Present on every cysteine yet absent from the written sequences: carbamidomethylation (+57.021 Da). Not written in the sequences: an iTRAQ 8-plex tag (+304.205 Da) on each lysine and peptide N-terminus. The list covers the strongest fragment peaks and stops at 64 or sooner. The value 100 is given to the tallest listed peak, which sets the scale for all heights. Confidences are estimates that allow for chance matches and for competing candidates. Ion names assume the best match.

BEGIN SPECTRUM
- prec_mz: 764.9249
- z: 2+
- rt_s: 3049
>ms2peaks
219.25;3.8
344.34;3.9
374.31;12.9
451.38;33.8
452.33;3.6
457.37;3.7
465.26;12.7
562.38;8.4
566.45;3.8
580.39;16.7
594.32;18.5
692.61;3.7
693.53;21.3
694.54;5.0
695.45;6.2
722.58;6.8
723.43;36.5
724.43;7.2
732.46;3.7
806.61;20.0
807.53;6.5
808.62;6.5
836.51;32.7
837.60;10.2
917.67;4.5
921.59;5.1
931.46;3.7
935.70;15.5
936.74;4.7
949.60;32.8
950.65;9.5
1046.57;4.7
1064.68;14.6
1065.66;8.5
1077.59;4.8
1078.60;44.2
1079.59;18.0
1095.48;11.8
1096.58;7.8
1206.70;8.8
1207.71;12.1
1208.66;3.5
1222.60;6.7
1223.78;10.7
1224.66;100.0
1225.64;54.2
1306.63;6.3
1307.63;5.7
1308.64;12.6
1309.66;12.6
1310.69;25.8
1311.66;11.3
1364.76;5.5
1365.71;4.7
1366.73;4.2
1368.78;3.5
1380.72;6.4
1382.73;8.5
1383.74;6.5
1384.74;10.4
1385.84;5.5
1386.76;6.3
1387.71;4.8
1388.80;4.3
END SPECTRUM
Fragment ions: 451.38 y1, 580.39 y2, 693.53 y3, 806.61 y4, 935.70 y5, 1064.68 y6, 465.26 b1, 594.32 b2, 723.43 b3, 836.51 b4, 949.60 b5, 1078.60 b6, 562.38 y2-H2O, 917.67 y5-H2O, 931.46 b5-H2O, 566.45 a2, 695.45 a3, 921.59 a5, 452.33 y1 M+1, 694.54 y3 M+1, 724.43 b3 M+1, 807.53 y4 M+1, 837.60 b4 M+1, 936.74 y5 M+1, 950.65 b5 M+1, 1065.66 y6 M+1, 1079.59 b6 M+1
Leading candidate: CEELLEK (leaning) or CEELIEK (doubtful)

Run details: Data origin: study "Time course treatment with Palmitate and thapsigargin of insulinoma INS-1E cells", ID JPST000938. The sample comes from Rattus rattus. Experimental condition: material: INS-1E insulinoma cells; strain: INS-1E. The proteins had been digested by trypsin. The fragmentation method was CID, and the measurements were made on LTQ Orbitrap Velos. MS2 resolution: low (0.5 m/z tolerance).